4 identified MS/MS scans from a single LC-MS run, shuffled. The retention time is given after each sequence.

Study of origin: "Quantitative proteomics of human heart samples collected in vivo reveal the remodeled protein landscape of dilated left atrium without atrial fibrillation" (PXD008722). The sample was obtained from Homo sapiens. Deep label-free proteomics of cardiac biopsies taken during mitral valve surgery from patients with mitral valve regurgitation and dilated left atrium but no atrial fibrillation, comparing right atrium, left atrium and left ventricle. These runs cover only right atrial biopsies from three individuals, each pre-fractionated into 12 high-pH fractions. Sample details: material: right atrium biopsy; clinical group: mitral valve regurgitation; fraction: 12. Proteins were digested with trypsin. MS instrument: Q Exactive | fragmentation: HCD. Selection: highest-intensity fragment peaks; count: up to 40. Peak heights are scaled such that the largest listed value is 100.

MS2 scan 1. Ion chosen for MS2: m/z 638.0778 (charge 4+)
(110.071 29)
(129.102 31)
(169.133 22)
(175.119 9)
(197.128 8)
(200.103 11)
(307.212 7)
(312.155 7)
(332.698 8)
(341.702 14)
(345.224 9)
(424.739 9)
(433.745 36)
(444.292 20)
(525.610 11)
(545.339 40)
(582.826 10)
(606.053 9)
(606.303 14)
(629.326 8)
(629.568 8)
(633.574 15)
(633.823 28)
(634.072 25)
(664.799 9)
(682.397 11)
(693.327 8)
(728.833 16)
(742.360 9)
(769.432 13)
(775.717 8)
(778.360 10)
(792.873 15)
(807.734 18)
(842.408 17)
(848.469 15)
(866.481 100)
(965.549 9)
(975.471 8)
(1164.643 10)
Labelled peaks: [(110.071, "immonium H"), (169.133, "int. PV-CO"), (175.119, "y1"), (197.128, "int. PV"), (200.103, "int. AQ"), (307.212, "b3-H2O"), (312.155, "int. PVD"), (332.698, "y6-H2O++"), (341.702, "y6++"), (345.224, "y3"), (424.739, "y8-H2O++"), (433.745, "y8++"), (444.292, "y4"), (525.610, "y14+++"), (545.339, "y5"), (582.826, "y11++"), (606.053, "y21++++"), (606.303, "y21++++ iso1"), (633.574, "p-H2O++++"), (633.823, "p-NH3++++"), (634.072, "p-NH3++++ iso1"), (682.397, "y6"), (693.327, "b11++"), (742.360, "y19+++"), (769.432, "y7"), (792.873, "b13++"), (807.734, "y21+++"), (842.408, "b14++"), (848.469, "y8-H2O"), (866.481, "y8"), (965.549, "y9"), (975.471, "b8"), (1164.643, "y11")]
Rank 1: KPVDEYKDC(cam)HLAQVPSHTVVAR
How sure: very strong, 99%
Could also be: none found
Recorded at 25.5 min

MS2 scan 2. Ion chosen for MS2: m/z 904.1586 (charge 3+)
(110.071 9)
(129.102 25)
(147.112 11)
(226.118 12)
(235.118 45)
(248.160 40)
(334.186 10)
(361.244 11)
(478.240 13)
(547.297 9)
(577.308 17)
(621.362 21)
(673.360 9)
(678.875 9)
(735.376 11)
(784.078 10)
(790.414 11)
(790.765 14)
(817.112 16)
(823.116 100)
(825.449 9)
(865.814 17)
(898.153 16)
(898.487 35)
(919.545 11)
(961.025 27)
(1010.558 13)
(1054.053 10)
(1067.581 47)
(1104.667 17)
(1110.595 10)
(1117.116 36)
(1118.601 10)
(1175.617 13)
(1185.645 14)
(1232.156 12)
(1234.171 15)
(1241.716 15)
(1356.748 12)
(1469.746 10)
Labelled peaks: [(110.071, "immonium H"), (129.102, "y1-H2O"), (147.112, "y1"), (226.118, "b2-H2O"), (235.118, "int. PH"), (248.160, "y2"), (334.186, "int. PHV"), (361.244, "y3"), (478.240, "b4"), (547.297, "int. PHVNV"), (577.308, "b5"), (621.362, "y12++"), (678.875, "y13++"), (735.376, "b14++"), (790.414, "b7"), (790.765, "y23+++"), (823.116, "y24+++"), (825.449, "y16++"), (865.814, "y25+++"), (898.153, "p-H2O+++"), (898.487, "p-NH3+++"), (919.545, "y9"), (961.025, "y19++"), (1010.558, "y20++"), (1054.053, "b20++"), (1067.581, "y21++"), (1104.667, "y11"), (1117.116, "y22++"), (1118.601, "b11"), (1175.617, "b23++"), (1185.645, "y23++"), (1232.156, "b24++"), (1234.171, "y24++"), (1241.716, "y12"), (1356.748, "y13"), (1469.746, "b14")]
Rank 1: DKPHVNVGTIGHVDHGKTTLTAAITK
How sure: very strong, 99%
Could also be: none found
Recorded at 30.4 min

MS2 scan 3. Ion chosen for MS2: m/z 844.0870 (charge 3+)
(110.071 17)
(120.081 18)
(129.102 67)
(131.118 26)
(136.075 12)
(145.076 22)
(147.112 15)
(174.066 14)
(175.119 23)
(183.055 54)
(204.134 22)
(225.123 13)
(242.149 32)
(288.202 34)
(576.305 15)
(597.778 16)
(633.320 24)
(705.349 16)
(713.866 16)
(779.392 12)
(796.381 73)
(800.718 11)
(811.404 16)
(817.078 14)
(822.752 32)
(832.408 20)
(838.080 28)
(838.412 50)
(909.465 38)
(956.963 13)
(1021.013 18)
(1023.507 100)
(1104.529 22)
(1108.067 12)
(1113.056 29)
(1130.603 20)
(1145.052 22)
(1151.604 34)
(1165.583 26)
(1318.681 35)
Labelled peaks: [(120.081, "immonium F"), (136.075, "immonium Y"), (175.119, "y1"), (225.123, "b2-NH3"), (242.149, "b2"), (288.202, "y2"), (576.305, "y9++"), (633.320, "y5"), (705.349, "y11-NH3++"), (713.866, "y11++"), (796.381, "y6"), (811.404, "b13++"), (822.752, "p-CH4SO+++"), (838.080, "p-H2O+++"), (838.412, "p-NH3+++"), (909.465, "y7"), (956.963, "y15++"), (1021.013, "y16++"), (1023.507, "y8"), (1104.529, "b9"), (1113.056, "y18-CH4SO++"), (1145.052, "y18++"), (1151.604, "y9")]
Rank 1: LQTM(ox)KEELDFQKNIYSEELR
How sure: very strong, 99%
Could also be: none found
Recorded at 41.9 min

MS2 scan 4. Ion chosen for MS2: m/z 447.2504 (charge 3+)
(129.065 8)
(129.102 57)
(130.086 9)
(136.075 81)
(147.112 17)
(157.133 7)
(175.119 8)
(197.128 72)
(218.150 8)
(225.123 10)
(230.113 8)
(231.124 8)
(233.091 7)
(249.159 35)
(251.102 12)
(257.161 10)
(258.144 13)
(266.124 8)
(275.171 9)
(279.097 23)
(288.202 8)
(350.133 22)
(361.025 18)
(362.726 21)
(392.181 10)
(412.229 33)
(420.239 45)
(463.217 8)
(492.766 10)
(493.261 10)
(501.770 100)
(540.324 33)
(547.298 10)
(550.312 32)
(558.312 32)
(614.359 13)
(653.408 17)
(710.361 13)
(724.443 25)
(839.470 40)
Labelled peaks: [(129.102, "y1-H2O"), (130.086, "y1-NH3"), (136.075, "immonium Y"), (147.112, "y1"), (197.128, "a2"), (225.123, "b2"), (251.102, "int. YD-CO"), (257.161, "y2-H2O"), (258.144, "y2-NH3"), (266.124, "int. HQ"), (275.171, "y2"), (279.097, "int. YD"), (350.133, "int. YDA"), (362.726, "y6++"), (392.181, "int. LYD"), (412.229, "y3"), (420.239, "y7++"), (463.217, "int. LYDA"), (492.766, "y8-H2O++"), (493.261, "y8-NH3++"), (501.770, "y8++"), (540.324, "y4"), (558.312, "y9++"), (653.408, "y5"), (724.443, "y6"), (839.470, "y7")]
Rank 1: (pyro)-QLLYDAIKHQK
How sure: very strong, 99%
Could also be: none found
Recorded at 39.3 min